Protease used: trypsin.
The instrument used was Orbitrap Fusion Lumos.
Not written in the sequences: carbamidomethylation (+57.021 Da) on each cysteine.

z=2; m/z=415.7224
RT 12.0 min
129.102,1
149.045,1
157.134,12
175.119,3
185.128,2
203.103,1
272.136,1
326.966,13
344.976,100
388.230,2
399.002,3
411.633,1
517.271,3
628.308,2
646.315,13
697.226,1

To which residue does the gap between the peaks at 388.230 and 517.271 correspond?
Observed 129.041, residue mass 129.043, matched to glutamate (E).

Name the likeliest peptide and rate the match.
1. AIEEVNR | near certain

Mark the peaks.
175.119 y1, 388.230 y3, 517.271 y4, 646.315 y5, 185.128 b2, 272.136 y2-17, 628.308 y5-18, 157.134 a2

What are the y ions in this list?
y1, y3, y4 and y5.

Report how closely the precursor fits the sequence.
Taking 415.7220 as the calculated m/z, the error equals +1.0 ppm.